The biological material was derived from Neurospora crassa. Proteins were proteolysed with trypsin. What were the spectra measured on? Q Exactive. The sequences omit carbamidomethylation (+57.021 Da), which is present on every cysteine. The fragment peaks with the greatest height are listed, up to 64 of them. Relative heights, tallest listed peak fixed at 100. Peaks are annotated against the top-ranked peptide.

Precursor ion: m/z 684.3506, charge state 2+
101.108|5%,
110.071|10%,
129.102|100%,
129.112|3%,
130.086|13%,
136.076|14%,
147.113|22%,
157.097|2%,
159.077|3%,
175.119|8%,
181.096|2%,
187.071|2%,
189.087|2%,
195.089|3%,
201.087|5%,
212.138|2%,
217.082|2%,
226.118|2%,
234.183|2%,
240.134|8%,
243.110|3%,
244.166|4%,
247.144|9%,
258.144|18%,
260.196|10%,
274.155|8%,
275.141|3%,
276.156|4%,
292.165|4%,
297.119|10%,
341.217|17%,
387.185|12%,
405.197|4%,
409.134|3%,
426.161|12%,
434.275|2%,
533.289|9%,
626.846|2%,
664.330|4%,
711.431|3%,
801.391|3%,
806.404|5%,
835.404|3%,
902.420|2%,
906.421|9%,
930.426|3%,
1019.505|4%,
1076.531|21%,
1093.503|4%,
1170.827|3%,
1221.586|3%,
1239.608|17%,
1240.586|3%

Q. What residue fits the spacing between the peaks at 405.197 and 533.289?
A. Taking the difference yields 128.092, in agreement with lysine (K), residue mass 128.095.

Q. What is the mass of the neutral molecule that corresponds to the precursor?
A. 1366.687 Da, which is the difference m/z − 1.00728 multiplied by 2.

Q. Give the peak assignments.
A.
| m/z | ion |
|---|---|
| 147.113 | y1 |
| 276.156 | y2 |
| 405.197 | y3 |
| 533.289 | y4 |
| 664.330 | y5 |
| 906.421 | y7 |
| 1019.505 | y8 |
| 1076.531 | y9 |
| 1239.608 | y10 |
| 292.165 | b2 |
| 835.404 | b7 |
| 1221.586 | b10 |
| 129.102 | y1-H2O |
| 130.086 | y1-NH3 |
| 258.144 | y2-H2O |
| 387.185 | y3-H2O |
| 274.155 | b2-H2O |
| 275.141 | b2-NH3 |
| 101.108 | a1 |
| 136.076 | imm(Y) |

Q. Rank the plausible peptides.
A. KYGLNQMKEEK
ID confidence: 0.99

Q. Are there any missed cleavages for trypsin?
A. Missed after K1 and K8; count 2.